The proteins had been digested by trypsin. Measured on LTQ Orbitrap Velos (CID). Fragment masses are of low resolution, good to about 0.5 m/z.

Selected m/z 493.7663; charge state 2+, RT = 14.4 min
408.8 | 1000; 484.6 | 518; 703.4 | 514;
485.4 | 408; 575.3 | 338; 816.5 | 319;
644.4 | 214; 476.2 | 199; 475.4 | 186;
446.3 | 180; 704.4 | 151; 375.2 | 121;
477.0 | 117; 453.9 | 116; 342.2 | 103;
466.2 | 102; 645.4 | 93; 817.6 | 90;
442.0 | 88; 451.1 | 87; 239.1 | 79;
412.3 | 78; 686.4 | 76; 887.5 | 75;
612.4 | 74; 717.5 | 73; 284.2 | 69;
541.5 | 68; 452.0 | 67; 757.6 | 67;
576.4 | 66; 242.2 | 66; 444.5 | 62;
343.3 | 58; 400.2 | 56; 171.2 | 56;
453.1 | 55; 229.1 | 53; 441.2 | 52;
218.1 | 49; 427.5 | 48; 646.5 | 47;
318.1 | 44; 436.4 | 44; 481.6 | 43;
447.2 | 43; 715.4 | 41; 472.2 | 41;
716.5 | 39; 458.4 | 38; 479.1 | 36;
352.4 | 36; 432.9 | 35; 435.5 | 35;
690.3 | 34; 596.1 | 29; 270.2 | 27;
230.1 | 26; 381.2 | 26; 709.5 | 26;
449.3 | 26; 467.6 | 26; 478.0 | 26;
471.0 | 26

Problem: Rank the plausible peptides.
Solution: VAIQEAGGGGK, 0.99

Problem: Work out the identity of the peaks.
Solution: {"171.2": "b2", "284.2": "b3", "375.2": "y5", "408.8": "y9²⁺", "412.3": "b4", "446.3": "y6", "447.2": "y6 M+1", "484.6": "precursor-H2O²⁺", "541.5": "b5", "575.3": "y7", "576.4": "y7 M+1", "612.4": "b6", "686.4": "y8-NH3", "703.4": "y8", "704.4": "y8 M+1", "709.5": "b8-NH3", "816.5": "y9", "817.6": "y9 M+1", "887.5": "y10"}

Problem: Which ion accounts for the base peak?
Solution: m/z 408.8 is assigned as y9²⁺, that is, the last 9 residues (IQEAGGGGK), charge 2+.

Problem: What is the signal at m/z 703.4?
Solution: m/z 703.4 is identified as y8, representing the last 8 residues (QEAGGGGK), charge 1+.

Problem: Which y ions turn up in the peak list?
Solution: y5, y6, y7, y8, y9 and y10.